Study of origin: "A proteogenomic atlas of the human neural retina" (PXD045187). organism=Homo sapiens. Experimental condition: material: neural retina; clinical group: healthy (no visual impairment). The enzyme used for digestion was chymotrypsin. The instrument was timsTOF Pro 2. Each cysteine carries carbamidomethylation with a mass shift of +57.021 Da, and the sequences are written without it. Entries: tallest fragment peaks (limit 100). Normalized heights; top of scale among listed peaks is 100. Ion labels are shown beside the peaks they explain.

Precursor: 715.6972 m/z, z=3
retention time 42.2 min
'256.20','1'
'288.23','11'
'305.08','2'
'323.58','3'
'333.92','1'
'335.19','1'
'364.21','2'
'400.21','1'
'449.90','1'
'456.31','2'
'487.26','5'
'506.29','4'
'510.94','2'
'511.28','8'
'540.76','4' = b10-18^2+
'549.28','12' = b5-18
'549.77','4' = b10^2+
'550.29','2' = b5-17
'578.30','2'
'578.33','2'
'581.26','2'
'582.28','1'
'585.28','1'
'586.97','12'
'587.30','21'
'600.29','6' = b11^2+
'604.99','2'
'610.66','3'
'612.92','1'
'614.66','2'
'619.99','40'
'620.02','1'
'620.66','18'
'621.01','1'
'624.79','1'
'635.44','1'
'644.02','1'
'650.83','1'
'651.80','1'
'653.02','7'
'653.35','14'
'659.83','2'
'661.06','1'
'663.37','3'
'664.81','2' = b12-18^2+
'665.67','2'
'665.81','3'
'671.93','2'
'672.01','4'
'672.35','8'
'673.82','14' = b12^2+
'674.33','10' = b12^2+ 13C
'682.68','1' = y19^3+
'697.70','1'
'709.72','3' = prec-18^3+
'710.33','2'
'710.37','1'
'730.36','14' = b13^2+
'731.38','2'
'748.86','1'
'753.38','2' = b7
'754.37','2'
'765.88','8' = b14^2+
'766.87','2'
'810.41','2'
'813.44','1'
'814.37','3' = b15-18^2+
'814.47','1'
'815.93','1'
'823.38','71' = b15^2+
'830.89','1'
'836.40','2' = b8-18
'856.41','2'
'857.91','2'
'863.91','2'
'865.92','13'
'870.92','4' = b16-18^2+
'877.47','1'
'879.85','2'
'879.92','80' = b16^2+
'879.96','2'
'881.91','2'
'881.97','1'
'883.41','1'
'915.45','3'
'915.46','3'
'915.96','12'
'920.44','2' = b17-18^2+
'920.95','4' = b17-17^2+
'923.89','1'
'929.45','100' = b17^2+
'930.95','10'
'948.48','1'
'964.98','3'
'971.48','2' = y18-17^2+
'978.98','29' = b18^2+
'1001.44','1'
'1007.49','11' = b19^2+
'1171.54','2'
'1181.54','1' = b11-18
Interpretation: VSHRSGETEDTFIADLVVGL
Probability correct: 90%
Runners-up: none in contention
Chemical formula: C93H149N25O33 | Backbone bonds with an ion: 12 of 19 | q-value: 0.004 | Peptide ends: one end was not made by the enzyme | Residues the ladder does not order: S2-E7, T8-D10